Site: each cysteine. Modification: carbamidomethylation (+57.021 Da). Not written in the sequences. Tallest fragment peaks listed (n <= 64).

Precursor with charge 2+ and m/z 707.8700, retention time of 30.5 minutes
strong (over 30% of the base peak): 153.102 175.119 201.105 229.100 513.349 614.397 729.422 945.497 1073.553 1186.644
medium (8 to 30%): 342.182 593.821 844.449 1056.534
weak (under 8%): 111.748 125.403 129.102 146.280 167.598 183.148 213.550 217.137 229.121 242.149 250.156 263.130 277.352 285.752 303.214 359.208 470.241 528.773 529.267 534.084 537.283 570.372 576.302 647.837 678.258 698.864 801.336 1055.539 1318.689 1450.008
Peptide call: PMLQTDDTPIKR [0.99]
Elemental formula: C60H103N17O20S
Calculated monoisotopic mass: 1413.7286 Da
Precursor mass error: -2.2 ppm
Intensity explained: 80%
Protein match: Ubiquitin carboxyl-terminal hydrolase MINDY-3 (MINDY3, Q9H8M7)
Position in protein: 412-423
Precursor neutral mass: 1413.725 Da
Residues the ladder does not order: P1-M2, P9-I10
Labelled peaks: y1 = 175.119 | a2 = 201.105 | b2 = 229.100 | internal-LQ = 242.149 | y2 = 303.214 | b3 = 342.182 | b4 = 470.241 | y4 = 513.349 | y9-NH3^2 = 528.773 | y9^2 = 537.283 | y10^2 = 593.821 | y5 = 614.397 | precursor-H2O^2 = 698.864 | y6 = 729.422 | b7 = 801.336 | y7 = 844.449 | y8 = 945.497 | y9-H2O = 1055.539 | y9-NH3 = 1056.534 | y9 = 1073.553 | y10 = 1186.644

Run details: The sample was taken from Homo sapiens. Fragmented using HCD.